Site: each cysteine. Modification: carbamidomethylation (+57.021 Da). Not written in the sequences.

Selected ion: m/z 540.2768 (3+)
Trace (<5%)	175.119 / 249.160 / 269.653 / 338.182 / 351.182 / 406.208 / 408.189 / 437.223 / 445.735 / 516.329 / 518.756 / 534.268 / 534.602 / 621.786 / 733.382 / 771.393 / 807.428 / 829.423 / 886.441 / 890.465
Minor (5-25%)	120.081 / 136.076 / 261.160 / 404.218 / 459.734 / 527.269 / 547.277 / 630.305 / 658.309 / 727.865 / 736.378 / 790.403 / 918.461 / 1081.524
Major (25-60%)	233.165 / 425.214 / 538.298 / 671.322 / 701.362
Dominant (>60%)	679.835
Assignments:
m/z 175.119: y1
m/z 338.182: y2
m/z 425.214: y3
m/z 538.298: y4
m/z 269.653: y4^2
m/z 701.362: y5
m/z 351.182: y5^2
m/z 829.423: y6
m/z 886.441: y7
m/z 630.305: y10^2
m/z 679.835: y11^2
m/z 736.378: y12^2
m/z 261.160: b2
m/z 516.329: b4
m/z 733.382: b6
m/z 790.403: b7
m/z 918.461: b8
m/z 459.734: b8^2
m/z 1081.524: b9
m/z 408.189: y3-17
m/z 406.208: y6-18^2
m/z 621.786: y10-17^2
m/z 671.322: y11-17^2
m/z 727.865: y12-17^2
m/z 233.165: a2
m/z 890.465: a8
m/z 534.268: parent-18^3
m/z 534.602: parent-17^3
m/z 120.081: imm(F)
m/z 136.076: imm(Y)
Best match: FIVRGCGQYISYR (99%)
Mods: only the fixed ones | Elemental formula: C73H111N21O19S | Monoisotopic mass: 1617.8086 Da | Mass error: -0.0 ppm | Intensity explained: 91% | Bond coverage: 11 of 12 | Precursor neutral mass: 1617.809 Da | Residues whose order the peaks leave open: G5-C6

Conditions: Sample details: run type: standard. Fragmentation used: HCD. These are synthetic peptides, not a digest.